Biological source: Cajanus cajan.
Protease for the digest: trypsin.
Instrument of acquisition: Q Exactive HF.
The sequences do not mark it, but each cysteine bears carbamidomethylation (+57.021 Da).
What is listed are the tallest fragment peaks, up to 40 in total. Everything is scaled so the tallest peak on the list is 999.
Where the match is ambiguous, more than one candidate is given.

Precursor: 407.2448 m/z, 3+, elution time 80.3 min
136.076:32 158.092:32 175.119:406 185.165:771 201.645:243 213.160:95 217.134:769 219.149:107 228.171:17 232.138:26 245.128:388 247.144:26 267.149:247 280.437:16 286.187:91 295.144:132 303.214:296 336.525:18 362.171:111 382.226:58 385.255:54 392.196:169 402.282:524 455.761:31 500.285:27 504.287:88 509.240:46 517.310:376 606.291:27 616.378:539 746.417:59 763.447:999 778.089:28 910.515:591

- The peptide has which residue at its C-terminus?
  It is arginine (R).

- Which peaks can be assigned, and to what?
  158.092 is y1-NH3, 175.119 is y1, 185.165 is a2, 201.645 is y3++, 213.160 is b2, 217.134 is internal PF-CO, 219.149 is internal FV-CO, 228.171 is internal VK, 245.128 is internal PF, 247.144 is internal FV, 267.149 is internal FF-CO, 286.187 is y2-NH3, 295.144 is internal FF, 303.214 is y2, 336.525 is y8+++, 362.171 is internal FVD, 382.226 is y6++, 385.255 is y3-NH3, 392.196 is internal PFF, 402.282 is y3, 455.761 is y7++, 500.285 is y4-NH3, 504.287 is y8++, 509.240 is internal FFVD, 517.310 is y4, 606.291 is internal PFFVD, 616.378 is y5, 746.417 is y6-NH3, 763.447 is y6, 910.515 is y7

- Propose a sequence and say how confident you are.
  #1 LVPFFVDVKR: very strong